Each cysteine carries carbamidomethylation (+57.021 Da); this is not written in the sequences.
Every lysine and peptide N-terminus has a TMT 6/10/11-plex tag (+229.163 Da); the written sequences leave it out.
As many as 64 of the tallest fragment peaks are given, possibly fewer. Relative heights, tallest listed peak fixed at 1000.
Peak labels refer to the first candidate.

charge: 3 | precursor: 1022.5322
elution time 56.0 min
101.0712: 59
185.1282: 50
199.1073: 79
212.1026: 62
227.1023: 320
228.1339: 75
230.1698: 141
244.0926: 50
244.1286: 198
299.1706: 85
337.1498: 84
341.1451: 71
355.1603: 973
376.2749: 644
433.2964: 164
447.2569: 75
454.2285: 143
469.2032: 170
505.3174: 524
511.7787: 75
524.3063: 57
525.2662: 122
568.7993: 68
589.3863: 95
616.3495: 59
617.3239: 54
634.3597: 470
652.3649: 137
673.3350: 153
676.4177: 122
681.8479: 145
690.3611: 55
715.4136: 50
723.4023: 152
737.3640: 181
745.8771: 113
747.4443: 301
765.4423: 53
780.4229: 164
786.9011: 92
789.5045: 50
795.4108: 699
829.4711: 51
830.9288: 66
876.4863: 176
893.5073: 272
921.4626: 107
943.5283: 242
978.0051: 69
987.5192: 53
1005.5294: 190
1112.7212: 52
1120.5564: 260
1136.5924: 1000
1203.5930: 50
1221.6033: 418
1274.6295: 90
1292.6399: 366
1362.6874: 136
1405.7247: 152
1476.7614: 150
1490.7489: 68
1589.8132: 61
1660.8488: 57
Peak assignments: 101.07 immonium Q | 185.13 AL internal | 199.11 PE-CO internal | 212.10 NP internal | 227.10 PE internal | 228.13 QV internal | 230.17 whole tag | 244.09 EN internal | 299.17 QVA internal | 337.15 PEQ-H2O internal | 341.15 ENP internal | 355.16 PEQ internal | 376.27 y(1) | 454.23 LENP internal | 469.20 NPEQ internal | 505.32 y(2) | 524.31 b(2) | 525.27 PEQVA internal | 616.35 y(3)-H2O | 634.36 y(3) | 652.36 b(3) | 723.40 b(4) | 747.44 y(4) | 780.42 b(5) | 876.49 y(5) | 893.51 b(6) | 987.52 y(6)-H2O | 1005.53 y(6) | 1120.56 y(7) | 1136.59 b(8) | 1203.59 y(8)-H2O | 1221.60 y(8) | 1274.63 y(9)-H2O | 1292.64 y(9) | 1362.69 b(10) | 1405.72 y(10) | 1476.76 y(11) | 1490.75 b(11) | 1589.81 b(12) | 1660.85 b(13)
Ranking:
1) FFQAGLENPEQVALATDEELEEK (prob. 0.99)
Theoretical neutral mass: 3064.5647 Da
Precursor mass error: +3.3 ppm
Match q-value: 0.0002
Protein match: Transcription termination/antitermination protein NusA (nusA, A0A6P1ZGN3)
Position in protein: 367-389
Organism: Oceanidesulfovibrio marinus

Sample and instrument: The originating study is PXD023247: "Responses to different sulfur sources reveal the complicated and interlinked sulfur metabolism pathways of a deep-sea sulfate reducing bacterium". Sample from Oceanidesulfovibrio marinus. Sample conditions: run type: fraction series; strain: CS1; material: cells. The sample was digested using trypsin. How were the spectra acquired? On Q Exactive Plus, using HCD.